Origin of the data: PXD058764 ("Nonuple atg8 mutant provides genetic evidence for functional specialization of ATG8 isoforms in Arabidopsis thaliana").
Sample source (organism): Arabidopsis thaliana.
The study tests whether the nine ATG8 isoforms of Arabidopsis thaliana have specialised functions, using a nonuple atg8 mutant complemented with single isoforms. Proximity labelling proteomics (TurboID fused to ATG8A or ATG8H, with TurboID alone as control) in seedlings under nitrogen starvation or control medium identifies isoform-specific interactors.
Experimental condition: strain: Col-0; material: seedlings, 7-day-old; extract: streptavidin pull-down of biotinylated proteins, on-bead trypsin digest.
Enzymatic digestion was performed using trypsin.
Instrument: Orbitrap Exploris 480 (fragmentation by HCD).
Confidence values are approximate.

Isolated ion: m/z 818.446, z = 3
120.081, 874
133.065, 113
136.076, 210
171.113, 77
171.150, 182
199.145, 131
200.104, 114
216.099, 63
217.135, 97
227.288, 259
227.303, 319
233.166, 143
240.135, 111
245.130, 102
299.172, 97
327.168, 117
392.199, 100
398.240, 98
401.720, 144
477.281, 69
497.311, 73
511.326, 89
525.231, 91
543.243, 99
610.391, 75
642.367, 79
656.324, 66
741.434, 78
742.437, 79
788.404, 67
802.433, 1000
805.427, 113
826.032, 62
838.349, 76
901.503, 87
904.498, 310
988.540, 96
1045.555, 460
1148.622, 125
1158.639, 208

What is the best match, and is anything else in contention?
VVAQVLMYPFFIGSVPTQSEIK (0.99)

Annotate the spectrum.
802.433 -> y7, 401.720 -> y7++, 901.503 -> y8 +V, 988.540 -> y9 +S, 1045.555 -> y10 +G, 1158.639 -> y11 +I, 199.145 -> b2 +VV, 398.240 -> b4 +AQ, 497.311 -> b5 +V, 610.391 -> b6 +L, 741.434 -> b7 +M, 904.498 -> b8 +Y, 1148.622 -> b10 +PF, 171.150 -> a2, 171.113 -> internal VA, 200.104 -> internal AQ, 216.099 -> internal QS, 217.135 -> internal PF-CO, 245.130 -> internal PF, 299.172 -> internal VAQ, 327.168 -> internal PTQ, 392.199 -> internal PFF, 543.243 -> internal PTQSE, 656.324 -> internal PTQSEI, 120.081 -> F immonium, 136.076 -> Y immonium

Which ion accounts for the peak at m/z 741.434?
m/z 741.434: b7, the first 7 residues (VVAQVLM), charge 1+.

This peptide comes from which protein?
Probable carboxylesterase 11 (CXE11, Q9LK21), residues 314 to 335 (shared; other genes: 2).

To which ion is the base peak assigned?
m/z 802.433 is y7: the last 7 residues (PTQSEIK), charge 1+.